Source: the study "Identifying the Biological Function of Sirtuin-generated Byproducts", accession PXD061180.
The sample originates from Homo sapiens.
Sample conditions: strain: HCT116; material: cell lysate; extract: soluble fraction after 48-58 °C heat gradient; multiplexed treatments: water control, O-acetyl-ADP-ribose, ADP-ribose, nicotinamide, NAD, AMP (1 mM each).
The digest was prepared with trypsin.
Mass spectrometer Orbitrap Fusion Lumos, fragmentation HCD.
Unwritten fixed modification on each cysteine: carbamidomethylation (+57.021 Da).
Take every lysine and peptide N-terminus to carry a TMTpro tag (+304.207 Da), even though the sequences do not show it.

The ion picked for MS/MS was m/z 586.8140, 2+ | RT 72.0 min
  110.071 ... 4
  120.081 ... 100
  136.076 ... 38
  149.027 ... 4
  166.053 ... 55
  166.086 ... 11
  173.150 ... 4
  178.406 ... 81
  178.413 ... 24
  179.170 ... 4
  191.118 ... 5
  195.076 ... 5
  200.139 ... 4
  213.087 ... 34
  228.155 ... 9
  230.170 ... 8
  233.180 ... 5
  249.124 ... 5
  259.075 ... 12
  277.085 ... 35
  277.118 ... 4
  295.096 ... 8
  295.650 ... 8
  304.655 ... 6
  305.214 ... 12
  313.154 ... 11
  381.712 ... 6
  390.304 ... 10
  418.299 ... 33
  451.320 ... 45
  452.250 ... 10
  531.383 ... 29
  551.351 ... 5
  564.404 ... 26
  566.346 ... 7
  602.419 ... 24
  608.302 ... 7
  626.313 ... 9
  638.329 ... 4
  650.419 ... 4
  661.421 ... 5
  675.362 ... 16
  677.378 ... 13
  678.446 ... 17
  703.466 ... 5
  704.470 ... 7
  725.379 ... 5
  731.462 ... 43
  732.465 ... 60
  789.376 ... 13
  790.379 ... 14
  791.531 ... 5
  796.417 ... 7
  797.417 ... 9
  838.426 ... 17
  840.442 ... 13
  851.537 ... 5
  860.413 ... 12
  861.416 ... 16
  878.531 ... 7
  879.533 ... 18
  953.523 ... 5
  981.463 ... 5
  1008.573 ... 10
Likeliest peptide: ILAEFEM[Oxidation]
Probability correct: 99%
Also possible: -
Modified residues: oxidation on M7 | Calculated mass: 1171.6120 Da | Intensity explained: 35% | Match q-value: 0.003 | Observed mass: 1171.613 Da | Residues the ladder does not order: none
Fragment ions: 120.081 -> immonium F | 166.053 -> y1+ | 731.462 -> b4+ | 277.085 -> y2-H2O+ | 418.299 -> b1+ | 531.383 -> b2+ | 602.419 -> b3+ | 305.214 -> whole tag | 390.304 -> a1+ | 295.096 -> y2+ | 878.531 -> b5+ | 703.466 -> a4+